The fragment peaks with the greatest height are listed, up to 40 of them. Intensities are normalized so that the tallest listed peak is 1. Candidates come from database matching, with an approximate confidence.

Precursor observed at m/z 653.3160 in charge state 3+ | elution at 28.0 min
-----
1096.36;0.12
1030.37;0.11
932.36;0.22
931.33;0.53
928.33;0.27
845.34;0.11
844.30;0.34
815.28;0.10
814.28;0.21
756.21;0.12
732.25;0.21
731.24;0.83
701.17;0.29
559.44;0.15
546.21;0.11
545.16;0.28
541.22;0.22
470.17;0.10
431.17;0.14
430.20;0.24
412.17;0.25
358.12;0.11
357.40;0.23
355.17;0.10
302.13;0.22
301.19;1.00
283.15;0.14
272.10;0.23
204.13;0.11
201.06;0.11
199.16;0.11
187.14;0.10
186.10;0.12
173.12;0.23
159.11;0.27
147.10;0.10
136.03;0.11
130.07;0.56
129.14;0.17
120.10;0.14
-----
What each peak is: 301.19 [y3+], 731.24 [y6+], 130.07 [y1-NH3+], 931.33 [y8+], 844.30 [y7+], 701.17 [b7+], 545.16 [y5+], 928.33 [b9+], 159.11 [imm(W)], 412.17 [y4-H2O+], 430.20 [y4+], 272.10 [b3+], 541.22 [b6+], 932.36 [y8+ iso1], 814.28 [b8+], 732.25 [y6+ iso1], 283.15 [y3-H2O+], 186.10 [y2-H2O+], 845.34 [y7+ iso1], 546.21 [y5+ iso1], 204.13 [y2+], 1030.37 [y9+], 147.10 [y1+], 815.28 [b8+ iso1], 470.17 [b5+]
Peptide call: VGDPTAC(cam)INVSIWDEPGK, probability 0.99
PTMs: carbamidomethylation on C7 | Molecular formula: C85H132N22O29S | Calculated mass: 1956.9251 Da | Bond coverage: 14 of 17 | Order not fixed by the main ion series: V1-D3, P4-T5

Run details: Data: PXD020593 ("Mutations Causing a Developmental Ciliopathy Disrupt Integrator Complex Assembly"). Species listed for the study: Drosophila melanogaster and Homo sapiens. The peptides come from proteins digested with trypsin. Recorded on Orbitrap Fusion. The fragment scans are low resolution (about ±0.5 m/z).